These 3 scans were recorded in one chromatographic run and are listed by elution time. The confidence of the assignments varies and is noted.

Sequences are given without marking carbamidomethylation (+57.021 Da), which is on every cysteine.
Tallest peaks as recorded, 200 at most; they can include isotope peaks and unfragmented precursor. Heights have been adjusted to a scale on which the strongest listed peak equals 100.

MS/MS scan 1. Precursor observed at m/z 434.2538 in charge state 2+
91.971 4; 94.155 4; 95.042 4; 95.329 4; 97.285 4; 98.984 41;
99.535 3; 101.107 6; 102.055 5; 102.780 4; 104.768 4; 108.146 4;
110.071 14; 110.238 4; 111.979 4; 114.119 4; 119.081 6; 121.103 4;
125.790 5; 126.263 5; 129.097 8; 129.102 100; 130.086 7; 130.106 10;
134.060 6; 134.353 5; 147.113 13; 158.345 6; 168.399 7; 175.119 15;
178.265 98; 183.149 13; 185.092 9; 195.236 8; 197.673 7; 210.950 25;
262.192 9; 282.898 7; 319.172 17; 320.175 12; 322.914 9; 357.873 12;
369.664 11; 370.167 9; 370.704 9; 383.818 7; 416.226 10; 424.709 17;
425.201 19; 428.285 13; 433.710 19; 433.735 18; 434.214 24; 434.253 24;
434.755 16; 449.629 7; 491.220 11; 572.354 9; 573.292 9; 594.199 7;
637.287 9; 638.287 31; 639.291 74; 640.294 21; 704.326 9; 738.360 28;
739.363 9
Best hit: not identified
Observed mass: 866.493 Da

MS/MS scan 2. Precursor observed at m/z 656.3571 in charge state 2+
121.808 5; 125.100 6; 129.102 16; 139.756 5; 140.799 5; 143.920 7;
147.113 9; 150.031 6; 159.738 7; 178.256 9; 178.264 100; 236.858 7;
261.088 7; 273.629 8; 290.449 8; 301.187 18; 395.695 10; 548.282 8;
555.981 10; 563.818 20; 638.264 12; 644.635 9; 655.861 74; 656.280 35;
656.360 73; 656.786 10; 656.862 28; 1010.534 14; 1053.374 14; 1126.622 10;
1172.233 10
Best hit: no reliable match
Observed mass: 1310.700 Da

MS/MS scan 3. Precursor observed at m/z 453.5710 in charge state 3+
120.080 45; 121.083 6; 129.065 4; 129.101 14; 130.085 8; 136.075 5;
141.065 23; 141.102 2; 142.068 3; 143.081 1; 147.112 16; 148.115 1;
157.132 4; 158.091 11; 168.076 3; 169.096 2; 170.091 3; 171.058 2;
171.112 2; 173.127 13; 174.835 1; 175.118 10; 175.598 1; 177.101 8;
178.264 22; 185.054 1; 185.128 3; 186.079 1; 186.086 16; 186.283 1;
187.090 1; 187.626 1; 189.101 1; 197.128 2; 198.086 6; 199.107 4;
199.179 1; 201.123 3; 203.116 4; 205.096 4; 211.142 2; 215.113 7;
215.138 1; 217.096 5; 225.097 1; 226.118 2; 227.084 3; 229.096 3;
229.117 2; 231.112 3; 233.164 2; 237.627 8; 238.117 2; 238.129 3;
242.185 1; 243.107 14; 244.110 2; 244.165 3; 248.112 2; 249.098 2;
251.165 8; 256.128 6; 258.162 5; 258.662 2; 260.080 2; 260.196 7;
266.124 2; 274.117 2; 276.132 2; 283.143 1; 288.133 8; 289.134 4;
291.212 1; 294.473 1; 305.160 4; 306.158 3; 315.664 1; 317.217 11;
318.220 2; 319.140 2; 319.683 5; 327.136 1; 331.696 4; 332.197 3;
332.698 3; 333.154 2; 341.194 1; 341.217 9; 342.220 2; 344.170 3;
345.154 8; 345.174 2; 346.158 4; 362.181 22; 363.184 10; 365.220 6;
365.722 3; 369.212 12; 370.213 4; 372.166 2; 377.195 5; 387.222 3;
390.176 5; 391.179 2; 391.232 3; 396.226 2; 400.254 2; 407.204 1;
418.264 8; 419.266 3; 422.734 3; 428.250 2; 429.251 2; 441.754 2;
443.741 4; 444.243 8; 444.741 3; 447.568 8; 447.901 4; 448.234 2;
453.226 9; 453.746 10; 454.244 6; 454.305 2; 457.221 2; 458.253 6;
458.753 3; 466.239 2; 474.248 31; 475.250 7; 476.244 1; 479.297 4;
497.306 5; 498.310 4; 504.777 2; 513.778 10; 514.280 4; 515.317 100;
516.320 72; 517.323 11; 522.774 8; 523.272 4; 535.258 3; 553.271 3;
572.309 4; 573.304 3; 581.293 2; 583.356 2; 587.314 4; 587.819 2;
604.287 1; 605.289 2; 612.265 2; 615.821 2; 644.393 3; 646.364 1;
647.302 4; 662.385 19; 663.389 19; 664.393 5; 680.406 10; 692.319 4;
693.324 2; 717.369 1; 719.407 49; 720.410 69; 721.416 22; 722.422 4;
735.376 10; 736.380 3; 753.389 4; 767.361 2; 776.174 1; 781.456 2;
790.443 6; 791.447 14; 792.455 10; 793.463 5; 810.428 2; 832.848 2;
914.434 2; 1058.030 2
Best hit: NAFGSTHAEALLK [65%]; alternatively another sequence or form [35%]
Observed mass: 1357.691 Da
Assigned peaks: 147.11 y1; 260.20 y2; 644.39 y6; 781.46 y7; 391.23 y7²⁺; 441.75 y8²⁺; 513.78 y10²⁺; 587.31 y11²⁺; 186.09 b2; 333.15 b3; 390.18 b4; 129.10 y1-H2O; 130.09 y1-NH3; 242.19 y2-H2O; 504.78 y10-H2O²⁺; 168.08 b2-H2O; 372.17 b4-H2O; 158.09 a2; 305.16 a3; 362.18 a4; 447.57 precursor-H2O³⁺; 120.08 imm(F); 121.08 imm(F) M+1; 148.12 y1 M+1; 187.09 b2 M+1; 363.18 a4 M+1; 391.18 b4 M+1; 447.90 precursor-H2O³⁺ M+1; 448.23 precursor-H2O³⁺ M+2; 514.28 y10²⁺ M+1; 587.82 y11²⁺ M+1
Probably mixed in: GGAGFPTGLK/2 at m/z 452.75, with 243.11 b4; 317.22 y3; 418.26 y4; 515.32 y5; 662.39 y6; 719.41 y7; 790.44 y8

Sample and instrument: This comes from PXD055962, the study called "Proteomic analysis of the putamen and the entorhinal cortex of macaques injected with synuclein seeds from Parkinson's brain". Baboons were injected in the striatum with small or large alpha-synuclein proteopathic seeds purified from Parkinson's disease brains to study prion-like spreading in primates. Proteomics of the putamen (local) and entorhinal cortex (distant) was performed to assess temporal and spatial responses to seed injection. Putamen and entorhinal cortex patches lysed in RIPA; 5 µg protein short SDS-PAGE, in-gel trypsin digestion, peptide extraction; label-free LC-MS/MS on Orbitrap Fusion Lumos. The sample: organism: Papio (baboon). Digestion enzyme: trypsin. Run on Orbitrap Fusion Lumos, fragmented with HCD.